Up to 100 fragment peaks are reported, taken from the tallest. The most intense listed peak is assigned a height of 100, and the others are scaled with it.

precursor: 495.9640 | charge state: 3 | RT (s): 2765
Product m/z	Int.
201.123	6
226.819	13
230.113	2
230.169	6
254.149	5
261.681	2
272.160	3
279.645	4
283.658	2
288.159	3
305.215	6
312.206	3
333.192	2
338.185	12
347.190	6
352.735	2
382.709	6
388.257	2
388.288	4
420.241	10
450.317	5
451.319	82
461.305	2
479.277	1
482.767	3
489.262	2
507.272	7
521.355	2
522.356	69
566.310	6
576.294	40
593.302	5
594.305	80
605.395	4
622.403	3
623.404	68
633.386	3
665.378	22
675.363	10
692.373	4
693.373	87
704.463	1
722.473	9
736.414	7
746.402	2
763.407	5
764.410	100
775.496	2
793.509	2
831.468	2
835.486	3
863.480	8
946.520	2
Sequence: (tmtpro)-DSSVAVTAK(tmtpro)
Reliability: very high
Elemental formula: C52[13C]14H114N12[15N]4O21
Matched intensity: 88%
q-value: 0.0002
Protein: Uncharacterized protein (Bd2229, Q6MKZ7)
Residues: 63-71
Protein's organism: Bdellovibrio bacteriovorus
Identified fragments: 201.123 = internal VT, 254.149 = internal AVT-H2O, 261.681 = y2 2+, 272.160 = internal AVT, 305.215 = tag ion, 312.206 = y3 2+, 352.735 = y4-H2O 2+, 388.257 = y5-H2O 2+, 420.241 = b1, 451.319 = y1, 479.277 = a2, 489.262 = b2-H2O, 507.272 = b2, 522.356 = y2, 566.310 = a3, 576.294 = b3-H2O, 594.305 = b3, 605.395 = y3-H2O, 623.404 = y3, 665.378 = a4, 675.363 = b4-H2O, 693.373 = b4, 704.463 = y4-H2O, 722.473 = y4, 736.414 = a5, 746.402 = b5-H2O, 764.410 = b5, 775.496 = y5-H2O, 793.509 = y5, 835.486 = a6, 863.480 = b6, 946.520 = b7-H2O

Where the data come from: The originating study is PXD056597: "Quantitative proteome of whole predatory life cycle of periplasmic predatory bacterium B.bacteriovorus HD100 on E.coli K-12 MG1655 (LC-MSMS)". Sample organism: Bdellovibrio bacteriovorus HD100. Sample conditions: strain: HD100 and K-12 MG1655; material: cell pellet; genotype: wild type; medium: Ca/HEPES buffer. Proteolysis was carried out with trypsin. Acquisition instrument: Orbitrap Fusion Lumos.